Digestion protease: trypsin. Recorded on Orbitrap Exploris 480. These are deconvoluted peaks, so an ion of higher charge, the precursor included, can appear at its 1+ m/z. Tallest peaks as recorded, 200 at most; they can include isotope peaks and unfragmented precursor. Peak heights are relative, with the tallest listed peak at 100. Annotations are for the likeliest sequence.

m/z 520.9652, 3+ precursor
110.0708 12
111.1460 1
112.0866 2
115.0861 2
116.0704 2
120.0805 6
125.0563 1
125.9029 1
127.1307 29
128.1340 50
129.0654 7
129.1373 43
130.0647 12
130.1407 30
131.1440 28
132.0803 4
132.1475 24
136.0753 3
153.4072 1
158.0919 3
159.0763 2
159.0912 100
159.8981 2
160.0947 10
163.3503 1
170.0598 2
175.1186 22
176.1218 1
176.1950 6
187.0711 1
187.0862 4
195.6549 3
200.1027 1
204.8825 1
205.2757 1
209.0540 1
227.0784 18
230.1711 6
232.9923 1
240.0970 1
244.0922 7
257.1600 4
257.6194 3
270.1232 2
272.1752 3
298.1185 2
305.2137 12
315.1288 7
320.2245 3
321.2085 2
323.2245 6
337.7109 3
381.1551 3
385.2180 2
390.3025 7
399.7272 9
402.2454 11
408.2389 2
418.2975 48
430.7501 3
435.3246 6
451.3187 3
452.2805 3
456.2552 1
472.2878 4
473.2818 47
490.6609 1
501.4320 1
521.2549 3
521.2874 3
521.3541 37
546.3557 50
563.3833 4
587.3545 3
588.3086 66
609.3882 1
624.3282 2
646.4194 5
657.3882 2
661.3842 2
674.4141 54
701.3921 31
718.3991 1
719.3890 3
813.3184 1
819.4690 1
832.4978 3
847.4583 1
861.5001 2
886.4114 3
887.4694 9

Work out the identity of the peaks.
y1	175.1186
y4	402.2454
y5	473.2818
y6	588.3086
y7	701.3921
y8	887.4694
b1	418.2975
b2	546.3557
b3	674.4141
y1-NH3	158.0919
y2-NH3	257.1600
y4-NH3	385.2180
y5-NH3	456.2552
b3-NH3	657.3882
a1	390.3025
a3	646.4194
internal-AG	129.0654
internal-DA-CO	159.0763
internal-DA	187.0711
internal-AGA	200.1027
internal-DAG	244.0922
internal-DAGA	315.1288
R-NH3 immonium	112.0866
W immonium	159.0912
cleaved tag	305.2137
reporter	127.1307
reporter	128.1340
reporter	129.1373
reporter	130.1407
reporter	131.1440
reporter	132.1475
W immonium isotope	160.0947
y1 isotope	176.1218

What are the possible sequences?
[TMTpro]-LQQWIDAGAVR
Probability correct: 0.99

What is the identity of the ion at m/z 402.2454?
The m/z 402.2454 peak is y4, meaning the last 4 residues (GAVR), charge 1+.

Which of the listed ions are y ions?
y1, y4, y5, y6, y7 and y8.